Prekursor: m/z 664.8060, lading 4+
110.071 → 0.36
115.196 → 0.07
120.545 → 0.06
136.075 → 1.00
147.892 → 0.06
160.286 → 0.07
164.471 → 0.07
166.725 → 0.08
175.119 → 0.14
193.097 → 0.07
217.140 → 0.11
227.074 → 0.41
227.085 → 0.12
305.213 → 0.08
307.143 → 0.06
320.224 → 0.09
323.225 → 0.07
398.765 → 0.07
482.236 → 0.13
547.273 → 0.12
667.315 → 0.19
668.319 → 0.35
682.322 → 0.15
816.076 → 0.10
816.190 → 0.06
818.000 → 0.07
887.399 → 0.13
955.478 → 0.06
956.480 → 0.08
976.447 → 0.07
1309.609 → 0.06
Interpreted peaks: 175.119 is y1, 482.236 is y4, 667.315 is y6, 887.399 is y8, 955.478 is b6, 110.071 is H immonium, 136.075 is Y immonium, 305.213 is whole tag
Candidate: [TMTpro]-QSSYGQHGSGSSQSSGYGQYGSR
ID confidence: uncertain, 60%
Neutral mass: 2655.195 Da

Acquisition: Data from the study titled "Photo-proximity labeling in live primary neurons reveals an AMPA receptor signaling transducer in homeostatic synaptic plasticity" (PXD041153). Species: Rattus norvegicus. Proteins were digested with trypsin. Analysis was carried out on Orbitrap Exploris 480. Where isotope peaks gave a fragment's charge, it was converted to its singly charged m/z.